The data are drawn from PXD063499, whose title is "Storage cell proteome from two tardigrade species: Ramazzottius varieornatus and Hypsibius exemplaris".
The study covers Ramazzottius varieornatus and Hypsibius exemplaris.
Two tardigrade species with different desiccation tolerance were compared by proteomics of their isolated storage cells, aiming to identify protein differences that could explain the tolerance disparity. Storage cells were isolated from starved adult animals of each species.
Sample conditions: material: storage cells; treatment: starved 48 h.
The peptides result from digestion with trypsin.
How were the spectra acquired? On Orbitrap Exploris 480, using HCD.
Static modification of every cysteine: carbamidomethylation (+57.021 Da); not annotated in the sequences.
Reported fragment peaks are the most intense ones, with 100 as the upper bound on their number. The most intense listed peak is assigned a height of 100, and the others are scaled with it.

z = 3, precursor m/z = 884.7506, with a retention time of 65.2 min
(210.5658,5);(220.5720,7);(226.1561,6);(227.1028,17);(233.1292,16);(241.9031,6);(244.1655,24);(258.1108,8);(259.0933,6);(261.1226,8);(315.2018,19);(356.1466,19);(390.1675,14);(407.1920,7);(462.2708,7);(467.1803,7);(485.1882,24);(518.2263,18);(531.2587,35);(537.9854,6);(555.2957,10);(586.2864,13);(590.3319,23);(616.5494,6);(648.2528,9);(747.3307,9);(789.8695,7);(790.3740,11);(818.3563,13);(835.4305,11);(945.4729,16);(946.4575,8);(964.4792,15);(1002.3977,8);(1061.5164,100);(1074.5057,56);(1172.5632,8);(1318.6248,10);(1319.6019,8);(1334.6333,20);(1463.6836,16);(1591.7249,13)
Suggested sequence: KAVYQPEEEPYEQPEEEYVAPK
Conf.: confident
Other possibilities: nothing close
Calculated monoisotopic mass: 2651.2279 Da
Backbone bonds with an ion: 12 of 21
Protein match: Uncharacterized protein (RvY_08640-1, A0A1D1V6K8)
Position in protein: 30-51
Species: Ramazzottius varieornatus
Precursor neutral mass: 2651.230 Da
Order taken from the database: K1-Y4, P6-E8, E16-V19, P21-K22
Fragment assignments:
| m/z | ion |
|---|---|
| 226.1561 | y2-H2O |
| 227.1028 | internal PE |
| 233.1292 | internal PY-CO |
| 244.1655 | y2 |
| 258.1108 | internal EQ |
| 259.0933 | internal EE |
| 261.1226 | internal PY |
| 315.2018 | y3 |
| 356.1466 | internal PEE |
| 390.1675 | internal EPY |
| 462.2708 | b4 |
| 485.1882 | internal PEEE |
| 518.2263 | internal YQPE |
| 531.2587 | y9²⁺ |
| 586.2864 | b10²⁺ |
| 590.3319 | b5 |
| 648.2528 | internal PEEEY |
| 789.8695 | y13²⁺ |
| 790.3740 | y13²⁺ isotope |
| 835.4305 | y7 |
| 945.4729 | b8 |
| 946.4575 | y8-H2O |
| 964.4792 | y8 |
| 1061.5164 | y9 |
| 1074.5057 | b9 |
| 1172.5632 | y10-NH3 |
| 1318.6248 | y11 |
| 1334.6333 | b11 |
| 1463.6836 | b12 |
| 1591.7249 | b13 |